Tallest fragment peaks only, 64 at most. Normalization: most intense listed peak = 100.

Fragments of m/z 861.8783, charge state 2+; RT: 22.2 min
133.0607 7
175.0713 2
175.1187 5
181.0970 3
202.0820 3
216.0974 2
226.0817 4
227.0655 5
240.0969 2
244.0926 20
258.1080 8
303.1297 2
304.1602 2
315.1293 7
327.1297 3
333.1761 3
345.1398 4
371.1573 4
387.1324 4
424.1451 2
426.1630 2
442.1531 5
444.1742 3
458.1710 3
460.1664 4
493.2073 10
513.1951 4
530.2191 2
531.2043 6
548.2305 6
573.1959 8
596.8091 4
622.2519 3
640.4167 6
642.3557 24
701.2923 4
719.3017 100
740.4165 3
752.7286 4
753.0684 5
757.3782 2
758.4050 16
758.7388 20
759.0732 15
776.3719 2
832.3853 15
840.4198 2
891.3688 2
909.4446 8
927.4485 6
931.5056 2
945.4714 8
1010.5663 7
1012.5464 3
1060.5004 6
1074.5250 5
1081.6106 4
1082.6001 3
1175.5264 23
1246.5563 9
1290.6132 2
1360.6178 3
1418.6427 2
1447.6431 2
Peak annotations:
mz,ion
175.0713,b2
202.0820,internal SN
258.1080,b3-H2O
303.1297,internal TSN
333.1761,y3
345.1398,b4-H2O
387.1324,internal PEC[+57.0215]
458.1710,internal PEC[+57.0215]A
460.1664,b5-NH3
493.2073,y4
530.2191,b6-H2O
531.2043,b6-NH3
548.2305,b6
573.1959,internal PEC[+57.0215]AD
622.2519,y5
701.2923,y6-H2O
719.3017,y6
832.3853,y7
891.3688,b9
945.4714,y8
1060.5004,y9
1175.5264,y10
1246.5563,y11
1360.6178,y12
1447.6431,y13
Best match: SSTSNAN[+0.9840]DIIPEC[+57.0215]ADK (prob. 0.99)
Chemical formula: C68H111N19O31S
Theoretical neutral mass: 1721.7414 Da
Backbone bonds with an ion: 12 of 15
Observed mass: 1721.742 Da

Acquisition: The sample originates from Homo sapiens. Sample conditions: run type: fraction series; strain: Hep3B; material: cells; health: hepatocellular carcinoma; method: Q Exactive, data-dependent LC-MS/MS; fraction: fraction 14. The method of fragmentation was HCD.